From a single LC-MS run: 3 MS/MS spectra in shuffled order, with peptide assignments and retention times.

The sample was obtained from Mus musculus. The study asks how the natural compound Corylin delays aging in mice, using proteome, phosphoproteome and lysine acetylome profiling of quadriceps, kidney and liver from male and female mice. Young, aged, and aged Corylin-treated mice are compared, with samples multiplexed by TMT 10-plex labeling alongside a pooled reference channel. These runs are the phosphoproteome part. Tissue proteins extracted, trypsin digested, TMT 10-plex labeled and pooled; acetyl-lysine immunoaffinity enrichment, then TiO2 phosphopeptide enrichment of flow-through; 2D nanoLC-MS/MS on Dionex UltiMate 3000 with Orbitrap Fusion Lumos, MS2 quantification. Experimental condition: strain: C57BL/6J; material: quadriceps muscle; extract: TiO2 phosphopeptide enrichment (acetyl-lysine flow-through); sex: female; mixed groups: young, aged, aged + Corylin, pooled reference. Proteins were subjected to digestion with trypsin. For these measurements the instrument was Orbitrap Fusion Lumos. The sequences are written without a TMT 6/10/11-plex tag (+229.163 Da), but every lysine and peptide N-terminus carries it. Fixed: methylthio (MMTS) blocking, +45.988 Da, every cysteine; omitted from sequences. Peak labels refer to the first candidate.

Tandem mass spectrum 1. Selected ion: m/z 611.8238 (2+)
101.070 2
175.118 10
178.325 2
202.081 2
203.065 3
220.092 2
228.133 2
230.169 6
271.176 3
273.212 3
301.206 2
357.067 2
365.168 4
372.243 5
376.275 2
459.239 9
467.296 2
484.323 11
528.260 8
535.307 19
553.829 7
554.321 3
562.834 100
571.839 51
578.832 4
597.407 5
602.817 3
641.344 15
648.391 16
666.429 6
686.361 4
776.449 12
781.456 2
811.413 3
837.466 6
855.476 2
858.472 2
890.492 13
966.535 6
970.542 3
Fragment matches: y1 at 175.118, y4 at 484.323, y5 at 597.407, b2 at 459.239, y2-NH3 at 271.176, y4-NH3 at 467.296, y6-H3PO4 at 666.429, y7-H3PO4 at 781.456, b3-H3PO4 at 528.260, b4-H3PO4 at 641.344, b6-H3PO4 at 837.466, p-H3PO4++ at 562.834, p-H2O++ at 602.817, whole tag at 230.169
Proposed sequence: NDS(+79.97)IPVLR, probability 0.99
RT (min): 47.0

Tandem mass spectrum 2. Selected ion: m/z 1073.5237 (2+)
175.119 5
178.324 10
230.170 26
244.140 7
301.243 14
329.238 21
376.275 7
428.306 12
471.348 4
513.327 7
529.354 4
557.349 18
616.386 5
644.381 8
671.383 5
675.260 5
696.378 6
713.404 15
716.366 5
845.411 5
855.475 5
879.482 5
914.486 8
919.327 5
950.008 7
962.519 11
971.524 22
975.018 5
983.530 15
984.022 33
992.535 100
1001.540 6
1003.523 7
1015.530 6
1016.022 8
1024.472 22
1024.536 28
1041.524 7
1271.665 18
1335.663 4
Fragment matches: y1 at 175.119, b1 at 329.238, b2 at 428.306, b3 at 557.349, b4 at 644.381, b10 at 1335.663, y2-H3PO4 at 244.140, y4-H3PO4 at 513.327, y6-H3PO4 at 713.404, b6-CH4SO at 855.475, b10-CH4SO at 1271.665, a1 at 301.243, a3 at 529.354, a4 at 616.386, p-H3PO4++ at 1024.536, p-CH4SO++ at 1041.524, whole tag at 230.170
Proposed sequence: VVESM(+15.99)QSTLDAEIRS(+79.97)R, probability 0.99
RT (min): 42.3

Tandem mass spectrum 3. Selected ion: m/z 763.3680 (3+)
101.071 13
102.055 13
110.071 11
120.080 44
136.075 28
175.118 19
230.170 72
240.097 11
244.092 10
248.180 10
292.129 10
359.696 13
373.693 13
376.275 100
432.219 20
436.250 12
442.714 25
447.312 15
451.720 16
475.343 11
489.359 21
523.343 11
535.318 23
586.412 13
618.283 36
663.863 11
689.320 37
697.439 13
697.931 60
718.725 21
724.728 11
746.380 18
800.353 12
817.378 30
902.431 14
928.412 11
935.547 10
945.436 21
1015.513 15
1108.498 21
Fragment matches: y1 at 175.118, y4 at 432.219, y6 at 618.283, y7 at 689.320, y8 at 817.378, y9 at 945.436, y10 at 1108.498, b4 at 746.380, b4++ at 373.693, y8-NH3 at 800.353, y9-NH3 at 928.412, b2-H3PO4 at 436.250, b3-H3PO4 at 535.318, b6-H2O at 902.431, b6-H2O++ at 451.720, b7-H3PO4 at 935.547, b7-H2O at 1015.513, int GEG at 244.092, int YQ at 292.129, Q immonium at 101.071, E immonium at 102.055, H immonium at 110.071, F immonium at 120.080, Y immonium at 136.075, whole tag at 230.170
Proposed sequence: HS(+79.97)VISSLFYQQAGEGAER, probability 0.99
RT (min): 62.4